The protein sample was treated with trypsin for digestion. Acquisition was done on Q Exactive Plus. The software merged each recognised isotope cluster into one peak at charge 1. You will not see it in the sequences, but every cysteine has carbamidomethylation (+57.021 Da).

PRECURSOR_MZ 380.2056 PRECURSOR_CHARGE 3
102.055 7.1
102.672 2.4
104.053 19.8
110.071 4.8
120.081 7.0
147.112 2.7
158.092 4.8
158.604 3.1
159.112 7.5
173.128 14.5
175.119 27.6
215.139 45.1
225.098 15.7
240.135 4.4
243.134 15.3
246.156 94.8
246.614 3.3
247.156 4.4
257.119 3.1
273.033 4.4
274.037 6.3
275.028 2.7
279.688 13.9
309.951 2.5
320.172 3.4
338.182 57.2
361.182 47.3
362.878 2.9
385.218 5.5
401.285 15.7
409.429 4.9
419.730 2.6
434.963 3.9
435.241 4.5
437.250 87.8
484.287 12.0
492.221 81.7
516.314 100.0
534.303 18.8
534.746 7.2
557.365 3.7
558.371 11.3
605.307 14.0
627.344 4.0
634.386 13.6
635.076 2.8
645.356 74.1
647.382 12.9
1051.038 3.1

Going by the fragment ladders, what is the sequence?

The precursor at m/z 380.2056, charge 3+, has a neutral mass of 1137.595 Da.

y ions in order from the C-terminus, measured from water plus a proton (19.018):
y1 175.119: +156.101 = R
y2 246.156: +71.037 = A
y3 361.182: +115.026 = D
y4 492.221: +131.039 = M
y5 605.307: +113.086 = L/I
How far from the last y ion to MH+? 533.30 = a gap (residues unknown)

Stepping through the b ions from the N-terminus, beginning from a proton (1.007):
b2 225.098: +224.091 = a gap that could be H + S
b3 338.182: +113.084 = L/I
b4 437.250: +99.068 = V
b5 534.303: +97.053 = P
b6 647.382: +113.079 = L/I

Partial sequence: <gap 224.091>LVPLMDAR. Each L may be isoleucine.

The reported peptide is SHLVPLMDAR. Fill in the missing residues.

Gap 224.091 -> SH (224.091)
Whole peptide: calculated 1137.596 Da, measured 1137.595.

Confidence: 99%
Ion assignments: immonium M at 104.053 | immonium H at 110.071 | y1-NH3 at 158.092 | y1 at 175.119 | b2 at 225.098 | y2 at 246.156 | y4++ at 246.614 | b3-H2O at 320.172 | b3 at 338.182 | y3 at 361.182 | b4 at 437.250 | y4 at 492.221 | b5 at 534.303 | y5 at 605.307 | b6 at 647.382